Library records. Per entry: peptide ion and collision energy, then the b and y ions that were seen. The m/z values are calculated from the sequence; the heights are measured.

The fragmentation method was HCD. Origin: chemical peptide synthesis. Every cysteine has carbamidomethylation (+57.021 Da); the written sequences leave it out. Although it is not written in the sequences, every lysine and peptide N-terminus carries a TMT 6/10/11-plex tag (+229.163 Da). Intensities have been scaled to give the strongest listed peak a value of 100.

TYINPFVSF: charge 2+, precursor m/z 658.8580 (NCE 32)
166.086	6	y1
253.118	11	y2
494.281	7	b2
607.365	13	b3
721.408	100	b4
818.461	2	b5
965.529	21	b6
1064.598	7	b7

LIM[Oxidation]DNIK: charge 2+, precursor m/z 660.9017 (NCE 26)
343.254	52	b1
376.276	38	y1
456.338	40	b2
489.360	9	y2
603.403	100	y3
718.401	69	b4
832.444	8	b5
865.465	28	y5
945.528	17	b6
978.549	32	y6

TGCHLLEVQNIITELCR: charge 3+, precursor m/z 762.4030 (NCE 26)
175.119	4	y1
335.150	6	y2
343.168	27	b4^2
399.710	46	b5^2
448.234	8	y3
456.252	34	b6^2
520.773	100	b7^2
548.270	2	b3
570.308	52	b8^2
573.800	3	y9^2
577.276	9	y4
623.335	2	y10^2
634.337	49	b9^2
678.324	34	y5
685.329	12	b4
691.358	67	b10^2
744.398	1	y12^2
747.900	71	b11^2
791.408	62	y6
798.413	8	b5
804.443	17	b12^2
854.966	5	b13^2
904.492	19	y7
911.497	6	b6
919.488	4	b14^2
976.030	3	b15^2
1018.535	36	y8
1040.540	7	b7
1056.045	2	b16^2
1139.608	7	b8
1146.594	31	y9
1245.662	16	y10
1267.667	2	b9
1374.705	14	y11
1487.789	8	y12

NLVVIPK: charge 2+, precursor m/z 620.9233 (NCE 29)
344.213	25	b1
376.276	9	y1
457.297	43	b2
473.328	100	y2
556.366	63	b3
586.413	38	y3
655.434	46	b4
685.481	54	y4
768.518	71	b5
784.549	29	y5
897.633	15	y6

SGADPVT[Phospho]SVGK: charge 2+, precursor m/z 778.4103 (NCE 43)
317.202	15	b1
374.224	14	b2
376.276	15	y1
433.297	31	y2
445.261	17	b3
532.366	8	y3
560.288	100	b4
619.398	11	y4
657.341	5	b5
756.409	3	b6

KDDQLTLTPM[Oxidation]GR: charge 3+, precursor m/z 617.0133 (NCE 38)
175.119	9	y1
232.140	5	y2
294.218	2	b1^2
351.731	33	b2^2
396.208	2	y7^2
409.245	100	b3^2
473.274	27	b4^2
476.229	3	y4
529.816	18	b5^2
577.276	2	y5
580.340	26	b6^2
636.882	14	b7^2
687.406	9	b8^2
690.360	2	y6
702.455	1	b2
791.408	3	y7
817.482	3	b3
945.541	2	b4
1032.551	2	y9
1058.625	1	b5

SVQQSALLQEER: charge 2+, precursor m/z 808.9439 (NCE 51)
175.119	82	y1
304.162	28	y2
317.202	100	b1
416.271	57	b2
433.204	4	y3
544.329	53	b3
561.263	4	y4
672.388	36	b4
674.347	4	y5
759.420	32	b5
830.457	17	b6
943.541	3	b7
945.500	3	y8